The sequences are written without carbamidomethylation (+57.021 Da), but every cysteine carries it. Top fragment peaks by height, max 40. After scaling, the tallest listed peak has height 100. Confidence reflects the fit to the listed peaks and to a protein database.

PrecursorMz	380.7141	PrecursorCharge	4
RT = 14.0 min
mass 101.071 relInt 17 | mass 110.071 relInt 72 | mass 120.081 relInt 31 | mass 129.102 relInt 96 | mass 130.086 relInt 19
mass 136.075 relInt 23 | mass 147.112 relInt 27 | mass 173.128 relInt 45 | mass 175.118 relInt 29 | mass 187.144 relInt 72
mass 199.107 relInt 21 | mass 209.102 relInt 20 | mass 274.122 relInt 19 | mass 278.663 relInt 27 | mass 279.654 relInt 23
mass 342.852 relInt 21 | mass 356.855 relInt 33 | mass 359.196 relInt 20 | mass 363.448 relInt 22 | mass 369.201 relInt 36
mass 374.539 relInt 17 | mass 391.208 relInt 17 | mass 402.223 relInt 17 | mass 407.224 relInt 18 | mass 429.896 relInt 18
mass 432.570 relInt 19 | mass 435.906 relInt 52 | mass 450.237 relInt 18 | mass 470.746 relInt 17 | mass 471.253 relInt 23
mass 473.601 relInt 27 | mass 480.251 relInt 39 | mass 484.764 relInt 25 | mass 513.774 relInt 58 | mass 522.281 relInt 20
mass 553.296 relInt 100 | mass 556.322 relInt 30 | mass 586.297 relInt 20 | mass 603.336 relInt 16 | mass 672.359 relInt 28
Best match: TLTVHQRIHTGEK
Conf.: firm
Molecular formula: C65H110N22O20; Precursor error: +0.4 ppm; Cleavages seen: 6 of 12; Observed mass: 1518.827 Da
Peak annotations: 147.112 is y1+; 484.764 is y8++; 553.296 is y9++; 369.201 is y9+++; 402.223 is y10+++; 435.906 is y11+++; 473.601 is y12+++; 129.102 is y1-H2O+; 130.086 is y1-NH3+; 209.102 is y4-NH3++; 187.144 is a2+; 101.071 is imm Q; 110.071 is imm H

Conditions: Experimental condition: run type: standard. Fragmentation was carried out by HCD. Source: synthetic peptides.